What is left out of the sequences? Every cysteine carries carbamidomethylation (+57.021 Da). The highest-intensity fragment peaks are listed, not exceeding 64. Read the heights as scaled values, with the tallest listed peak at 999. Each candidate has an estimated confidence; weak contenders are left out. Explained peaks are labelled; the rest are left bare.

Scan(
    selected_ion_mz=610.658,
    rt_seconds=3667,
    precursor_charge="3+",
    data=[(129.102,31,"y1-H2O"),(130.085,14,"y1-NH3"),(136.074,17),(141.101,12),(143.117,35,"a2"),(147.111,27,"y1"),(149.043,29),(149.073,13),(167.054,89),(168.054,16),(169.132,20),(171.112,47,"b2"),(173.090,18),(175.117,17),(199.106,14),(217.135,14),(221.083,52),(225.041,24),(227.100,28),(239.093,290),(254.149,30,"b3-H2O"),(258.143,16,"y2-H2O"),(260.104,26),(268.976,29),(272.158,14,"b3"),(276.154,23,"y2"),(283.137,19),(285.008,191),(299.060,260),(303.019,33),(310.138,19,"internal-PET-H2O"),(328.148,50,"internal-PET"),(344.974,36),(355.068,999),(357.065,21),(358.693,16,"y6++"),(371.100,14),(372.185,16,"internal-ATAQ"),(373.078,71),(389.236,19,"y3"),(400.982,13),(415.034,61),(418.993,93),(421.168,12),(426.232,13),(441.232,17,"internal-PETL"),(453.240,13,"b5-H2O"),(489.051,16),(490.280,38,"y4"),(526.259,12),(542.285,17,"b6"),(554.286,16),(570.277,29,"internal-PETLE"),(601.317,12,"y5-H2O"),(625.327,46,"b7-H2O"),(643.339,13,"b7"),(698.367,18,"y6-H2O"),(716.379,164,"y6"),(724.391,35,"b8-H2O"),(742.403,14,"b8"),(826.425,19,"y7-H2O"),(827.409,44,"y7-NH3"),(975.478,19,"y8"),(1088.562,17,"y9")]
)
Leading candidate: VATAQATVLMQPETLEK
Posterior probability: 99%
Formula: C79H136N20O27S
Theoretical neutral mass: 1828.9605 Da
Matched intensity: 25%
Observed mass: 1828.952 Da

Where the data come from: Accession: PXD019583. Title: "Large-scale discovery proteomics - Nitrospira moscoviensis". Organism(s): Nitrospira moscoviensis. Experimental condition: run type: fraction series; strain: M-1; genome: NZ_CP011801.1; material: cells; medium: NOB mineral salts medium with nitrite; setting: membrane bioreactor, steady state; extract: soluble protein fraction, high pH reversed-phase fractionated; fraction: high pH fraction 4. The digesting enzyme was trypsin. The mass spectrometer was Q Exactive.